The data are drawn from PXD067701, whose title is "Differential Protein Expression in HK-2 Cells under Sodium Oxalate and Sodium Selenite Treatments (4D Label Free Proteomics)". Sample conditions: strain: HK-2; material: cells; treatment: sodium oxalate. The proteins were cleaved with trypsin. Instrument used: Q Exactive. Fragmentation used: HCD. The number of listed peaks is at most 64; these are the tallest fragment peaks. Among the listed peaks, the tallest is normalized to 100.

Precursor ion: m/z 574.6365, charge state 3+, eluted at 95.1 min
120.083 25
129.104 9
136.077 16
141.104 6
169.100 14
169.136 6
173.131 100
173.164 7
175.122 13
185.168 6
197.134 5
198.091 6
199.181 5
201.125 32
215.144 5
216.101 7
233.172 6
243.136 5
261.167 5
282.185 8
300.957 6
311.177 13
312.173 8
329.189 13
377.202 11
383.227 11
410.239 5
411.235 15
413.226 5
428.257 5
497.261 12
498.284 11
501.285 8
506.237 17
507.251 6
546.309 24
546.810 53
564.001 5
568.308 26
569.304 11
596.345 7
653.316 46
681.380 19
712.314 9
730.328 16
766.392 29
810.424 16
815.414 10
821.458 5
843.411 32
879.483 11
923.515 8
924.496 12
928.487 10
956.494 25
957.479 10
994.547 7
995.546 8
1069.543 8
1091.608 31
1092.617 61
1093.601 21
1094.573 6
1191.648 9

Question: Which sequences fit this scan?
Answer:
1. RPMEESLLLFEAMR: 0.99

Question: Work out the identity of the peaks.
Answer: 175.122 = y1; 377.202 = y3; 506.237 = y4; 653.316 = y5; 766.392 = y6; 879.483 = y7; 730.328 = b6; 843.411 = b7; 956.494 = b8; 712.314 = b6-H2O; 815.414 = a7; 120.083 = immonium F

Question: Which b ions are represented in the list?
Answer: b6, b7 and b8.

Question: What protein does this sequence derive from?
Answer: Glutamine--tRNA ligase (QARS1, P47897), residues 378 to 391.

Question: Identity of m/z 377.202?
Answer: m/z: 377.202 | Ion: y3 | Description: the last 3 residues (AMR), charge 1+

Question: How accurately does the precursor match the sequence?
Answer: With a calculated m/z of 574.6286, the error comes to +13.7 ppm.